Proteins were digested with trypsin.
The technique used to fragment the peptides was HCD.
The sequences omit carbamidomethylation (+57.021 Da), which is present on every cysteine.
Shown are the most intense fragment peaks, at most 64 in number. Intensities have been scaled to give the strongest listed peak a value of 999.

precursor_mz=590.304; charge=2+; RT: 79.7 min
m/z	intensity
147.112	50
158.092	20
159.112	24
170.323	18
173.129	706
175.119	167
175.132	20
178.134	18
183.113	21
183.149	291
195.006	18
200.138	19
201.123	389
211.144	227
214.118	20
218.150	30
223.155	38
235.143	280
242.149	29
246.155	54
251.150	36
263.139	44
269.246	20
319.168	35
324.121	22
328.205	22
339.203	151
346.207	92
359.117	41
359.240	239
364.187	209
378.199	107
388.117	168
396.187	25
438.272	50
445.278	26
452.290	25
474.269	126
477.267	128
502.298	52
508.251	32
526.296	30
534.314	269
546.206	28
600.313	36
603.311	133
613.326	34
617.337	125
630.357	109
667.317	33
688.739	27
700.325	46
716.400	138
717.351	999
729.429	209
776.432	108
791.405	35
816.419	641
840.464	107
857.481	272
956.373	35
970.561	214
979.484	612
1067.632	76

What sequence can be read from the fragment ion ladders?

The precursor has m/z 590.304 and charge 2+, which gives a neutral mass of 1178.593 Da.

y series (read from the C-terminus; start 19.018, water plus a proton):
y1 175.119: +156.101 = R
y2 246.155: +71.036 = A
y3 359.240: +113.085 = L/I
y4 474.269: +115.029 = D
y5 603.311: +129.042 = E
y6 717.351: +114.040 = N
y7 816.419: +99.068 = V
y8 979.484: +163.065 = Y
The last y ion falls 200.12 short of MH+, which corresponds to a gap that may be L/I + S, or T + V (this step gives no order)

b series, read from the N-terminus, beginning at a proton (1.007):
b2 201.123: +200.116 = a gap that may be L/I + S, or T + V (this step gives no order)
b3 364.187: +163.064 = Y

Partial sequence: <200.116>YVNEDLAR. L = Leu or Ile.

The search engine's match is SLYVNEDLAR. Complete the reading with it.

200.116 Da is SL, whose residues add up to 200.116.
Calculated mass 1178.593 Da; observed 1178.593 Da.

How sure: 99%
Annotation: 175.119 -> y1, 246.155 -> y2, 359.240 -> y3, 474.269 -> y4, 603.311 -> y5, 717.351 -> y6, 816.419 -> y7, 979.484 -> y8, 201.123 -> b2, 364.187 -> b3, 158.092 -> y1-NH3, 700.325 -> y6-NH3, 183.113 -> b2-H2O, 173.129 -> a2, 214.118 -> int VN, 235.143 -> int YV-CO, 263.139 -> int YV, 359.117 -> int NED